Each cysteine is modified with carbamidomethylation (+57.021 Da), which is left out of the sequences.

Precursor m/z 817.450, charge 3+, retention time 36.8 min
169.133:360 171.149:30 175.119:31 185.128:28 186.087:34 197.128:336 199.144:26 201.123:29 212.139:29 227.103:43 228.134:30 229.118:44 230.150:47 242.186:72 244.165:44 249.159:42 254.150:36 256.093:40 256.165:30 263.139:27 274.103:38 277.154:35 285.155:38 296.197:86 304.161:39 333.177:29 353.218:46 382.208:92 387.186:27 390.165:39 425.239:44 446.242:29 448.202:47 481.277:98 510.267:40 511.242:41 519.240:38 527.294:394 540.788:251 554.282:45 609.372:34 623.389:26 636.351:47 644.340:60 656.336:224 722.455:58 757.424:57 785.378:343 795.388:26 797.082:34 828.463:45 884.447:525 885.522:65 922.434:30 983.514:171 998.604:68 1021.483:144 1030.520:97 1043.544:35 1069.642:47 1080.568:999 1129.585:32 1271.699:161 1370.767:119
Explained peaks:
| m/z | ion |
|---|---|
| 175.12 | y1 |
| 527.29 | y5 |
| 656.34 | y6 |
| 785.38 | y7 |
| 884.45 | y8 |
| 983.51 | y9 |
| 1080.57 | y10 |
| 540.79 | y10 2+ |
| 242.19 | b2 |
| 623.39 | b6 |
| 722.46 | b7 |
| 885.52 | b8 |
| 998.60 | b9 |
| 1069.64 | b10 |
| 1271.70 | b12 |
| 636.35 | b12 2+ |
| 1370.77 | b13 |
| 510.27 | y5-NH3 |
| 353.22 | b7-NH3 2+ |
| 169.13 | int PV-CO |
| 171.15 | int VV-CO |
| 185.13 | int LA |
| 186.09 | int GQ |
| 197.13 | int PV |
| 199.14 | int VV |
| 201.12 | int VE-CO |
| 227.10 | int EP |
| 228.13 | int QV |
| 229.12 | int VE |
| 249.16 | int YL-CO |
| 254.15 | int PVG |
| 256.09 | int ASD-H2O |
| 263.14 | int VY |
| 274.10 | int ASD |
| 277.15 | int YL |
| 285.16 | int VGQ |
| 296.20 | int VPV |
| 382.21 | int PVGQ |
| 387.19 | int LASD |
| 425.24 | int PVVE |
| 481.28 | int PVGQV |
| 554.28 | int PVVEE |
| 644.34 | int PVGQVY |
Likeliest peptide: IKPVGQVYLASDVPVVEEPTGPR (0.99)
Elemental formula: C111H180N28O34; Share of listed intensity explained: 85%; Source protein: Cytochrome c (VSAL_I0093, B6EP52); Location: 36-58; Measured neutral mass: 2449.328 Da; Residues the ladder does not order: I1-K2, P3-Q6, S11-D12, P19-P22

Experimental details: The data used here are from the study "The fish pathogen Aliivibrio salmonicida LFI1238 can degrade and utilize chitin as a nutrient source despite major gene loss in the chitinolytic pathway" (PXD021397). Species: Aliivibrio salmonicida LFI1238. Sample conditions: strain: LFI1238; medium: minimal medium with 1% beta-chitin as sole carbon source; time: mid-exponential phase. Digestion protease: trypsin. Which instrument and fragmentation? Q Exactive and HCD.